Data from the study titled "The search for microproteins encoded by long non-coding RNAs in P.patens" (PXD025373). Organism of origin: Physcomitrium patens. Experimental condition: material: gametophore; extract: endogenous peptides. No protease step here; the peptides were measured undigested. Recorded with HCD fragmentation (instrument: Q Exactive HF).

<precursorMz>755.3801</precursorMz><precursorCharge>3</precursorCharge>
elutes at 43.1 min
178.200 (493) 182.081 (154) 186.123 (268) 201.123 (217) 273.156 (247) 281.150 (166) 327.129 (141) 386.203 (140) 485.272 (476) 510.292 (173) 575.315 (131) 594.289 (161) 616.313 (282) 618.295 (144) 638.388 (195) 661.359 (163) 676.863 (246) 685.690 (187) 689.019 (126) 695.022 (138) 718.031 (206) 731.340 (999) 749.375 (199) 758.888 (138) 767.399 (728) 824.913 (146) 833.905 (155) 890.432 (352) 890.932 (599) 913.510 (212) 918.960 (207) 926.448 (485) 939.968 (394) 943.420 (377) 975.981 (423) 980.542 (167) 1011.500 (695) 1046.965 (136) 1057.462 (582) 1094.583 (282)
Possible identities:
1. (+42.01)-ASGKVMDPDNLNENVKKTVY, 0.99
Mods: acetylation on the N-terminus | Molecular formula: C97H158N26O34S | Mass error: +1.3 ppm | Matched intensity: 65% | Bond coverage: 12 of 19 | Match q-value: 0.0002 | Measured neutral mass: 2263.118 Da | Order not shown by the fragments: A1-K4, P8-D9, E13-V15, K17-T18
What each peak is:
| m/z | ion |
|---|---|
| 731.340 | b7 |
| 767.399 | y13²⁺ |
| 890.932 | y15²⁺ M+1 |
| 1057.462 | b10 |
| 485.272 | b5 |
| 939.968 | y16²⁺ |
| 943.420 | b9 |
| 890.432 | y15²⁺ |
| 1094.583 | y9 |
| 616.313 | b6 |
| 186.123 | internal-GK |
| 273.156 | internal-SGK |
| 201.123 | internal-TV |
| 749.375 | p-H2O³⁺ |
| 638.388 | y5 |
| 510.292 | y4 |
| 980.542 | y8 |
| 281.150 | y2 |
| 661.359 | y11²⁺ |
| 182.081 | y1 |
| 824.913 | y14²⁺ |
| 327.129 | internal-PDN |
| 386.203 | b4 |
| 758.888 | y13-NH3²⁺ |